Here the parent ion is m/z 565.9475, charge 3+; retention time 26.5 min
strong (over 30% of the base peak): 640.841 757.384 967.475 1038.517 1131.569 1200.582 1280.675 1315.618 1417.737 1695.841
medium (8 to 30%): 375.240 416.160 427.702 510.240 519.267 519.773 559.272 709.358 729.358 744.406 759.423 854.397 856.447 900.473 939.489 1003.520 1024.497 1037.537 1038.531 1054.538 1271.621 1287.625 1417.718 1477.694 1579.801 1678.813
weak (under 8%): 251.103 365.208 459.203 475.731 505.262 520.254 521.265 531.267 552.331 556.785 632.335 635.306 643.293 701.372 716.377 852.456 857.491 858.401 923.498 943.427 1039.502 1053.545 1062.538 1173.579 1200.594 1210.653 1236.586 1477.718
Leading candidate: DYHARPNLAYNYAK
Probability: 0.99
Elemental formula: C77H110N22O22 | Error: +2.5 ppm | Explained intensity: 42% | Bonds covered: 7 of 13 | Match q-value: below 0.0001 | Precursor neutral mass: 1694.821 Da | Residues the ladder does not order: D1-Y2, A4-R5, P6-N7, Y10-N11, Y12-K14
Labelled peaks:
251.103 → a(2)
416.160 → b(3)
427.702 → b(7)^2+
475.731 → b(8)-17^2+
632.335 → y(11)-17^2+
640.841 → y(11)^2+
643.293 → b(5)
709.358 → y(12)^2+
729.358 → y(6)
854.397 → b(7)
967.475 → b(8)
1038.517 → b(9)
1053.545 → y(9)
1280.675 → y(11)
1287.625 → a(11)
1315.618 → b(11)
1417.737 → y(12)

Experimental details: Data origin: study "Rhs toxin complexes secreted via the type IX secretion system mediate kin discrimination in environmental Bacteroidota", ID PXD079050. Taxonomy: Chryseobacterium nematophagum. Recorded for this sample: material: culture supernatant (secreted proteins); genotype: wild type; time: overnight culture; extract: TCA precipitation. Digestion: trypsin. Data were collected on timsTOF HT.